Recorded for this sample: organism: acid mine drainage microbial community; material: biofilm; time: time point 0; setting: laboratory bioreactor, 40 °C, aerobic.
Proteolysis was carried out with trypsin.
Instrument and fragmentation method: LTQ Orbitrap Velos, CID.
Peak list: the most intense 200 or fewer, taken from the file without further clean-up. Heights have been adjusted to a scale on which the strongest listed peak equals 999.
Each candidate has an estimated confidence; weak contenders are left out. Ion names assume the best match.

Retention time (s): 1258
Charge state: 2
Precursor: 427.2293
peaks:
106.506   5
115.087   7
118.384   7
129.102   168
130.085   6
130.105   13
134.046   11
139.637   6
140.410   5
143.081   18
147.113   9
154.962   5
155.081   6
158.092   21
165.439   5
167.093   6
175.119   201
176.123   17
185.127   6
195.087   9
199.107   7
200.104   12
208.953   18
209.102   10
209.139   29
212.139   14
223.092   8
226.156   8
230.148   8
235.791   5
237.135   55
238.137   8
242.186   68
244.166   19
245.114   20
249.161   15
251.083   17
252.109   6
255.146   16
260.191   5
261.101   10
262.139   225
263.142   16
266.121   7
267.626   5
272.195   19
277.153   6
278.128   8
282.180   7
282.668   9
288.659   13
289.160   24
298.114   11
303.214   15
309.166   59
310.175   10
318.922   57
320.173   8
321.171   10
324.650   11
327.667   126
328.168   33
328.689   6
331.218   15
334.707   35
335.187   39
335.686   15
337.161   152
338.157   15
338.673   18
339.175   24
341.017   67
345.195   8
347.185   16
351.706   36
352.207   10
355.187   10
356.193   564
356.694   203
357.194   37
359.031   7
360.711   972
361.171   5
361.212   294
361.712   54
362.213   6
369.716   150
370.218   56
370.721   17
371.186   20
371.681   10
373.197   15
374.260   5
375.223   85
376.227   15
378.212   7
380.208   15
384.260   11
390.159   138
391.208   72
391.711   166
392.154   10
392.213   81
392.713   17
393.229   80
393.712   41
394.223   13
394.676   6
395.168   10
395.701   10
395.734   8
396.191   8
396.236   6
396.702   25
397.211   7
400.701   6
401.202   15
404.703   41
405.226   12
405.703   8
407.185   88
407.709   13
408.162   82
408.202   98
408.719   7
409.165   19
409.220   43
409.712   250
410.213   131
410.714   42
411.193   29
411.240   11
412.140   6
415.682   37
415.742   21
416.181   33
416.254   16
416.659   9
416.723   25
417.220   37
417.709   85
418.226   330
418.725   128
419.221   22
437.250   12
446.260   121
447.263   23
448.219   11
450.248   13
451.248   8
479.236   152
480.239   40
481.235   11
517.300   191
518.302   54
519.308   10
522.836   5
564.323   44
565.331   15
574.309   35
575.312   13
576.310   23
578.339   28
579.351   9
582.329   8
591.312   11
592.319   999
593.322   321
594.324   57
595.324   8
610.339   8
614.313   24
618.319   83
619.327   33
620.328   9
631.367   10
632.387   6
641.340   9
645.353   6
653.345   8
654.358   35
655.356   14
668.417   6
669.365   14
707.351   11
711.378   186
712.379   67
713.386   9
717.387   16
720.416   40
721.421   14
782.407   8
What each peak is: b7 592.319, b8²⁺ 360.711, y7²⁺ 356.193, prec-H2O²⁺ 418.226, b7 isotope 593.322, b8²⁺ isotope 361.212, y2 262.139, y7²⁺ isotope 356.694, y5 517.300, y7 711.378, y8²⁺ 391.711, b4 337.161, b6 479.236, prec-H2O²⁺ isotope 418.725, y4 446.260, b5 408.202, y3 375.223, y8²⁺ isotope 392.213, internal LK 242.186, y7 isotope 712.379, a4 309.166, b7 2nd isotope 594.324, y5 isotope 518.302, b8²⁺ 2nd isotope 361.712, a7 564.323, b8 720.416, b6 isotope 480.239, y7²⁺ 2nd isotope 357.194, b8-H2O²⁺ 351.706, y6 654.358, b7-H2O 574.309, y4 isotope 447.263, y2-NH3 245.114, b2 143.081, y8²⁺ 2nd isotope 392.713, y7-H2O²⁺ 347.185, y2 isotope 263.142, a7 isotope 565.331, y3 isotope 376.227, b8 isotope 721.421, y6 isotope 655.356, b7-H2O isotope 575.312, b3 200.104, y1 134.046, internal AALK 384.260, b8-H2O²⁺ isotope 352.207, y5 2nd isotope 519.308, internal HA 209.102, internal GH 195.087, y7 2nd isotope 713.386, b7 3rd isotope 595.324, y8 782.407, a2 115.087, b8²⁺ 3rd isotope 362.213, internal GH-CO 167.093, internal AL 185.127
Candidates:
* AAGHAALKD [99%]
Formula: C36H60N12O12
Monoisotopic mass: 852.4454 Da
Precursor error: -1.5 ppm
Explained intensity: 63%
Bond coverage: 8 of 8
Precursor neutral mass: 852.444 Da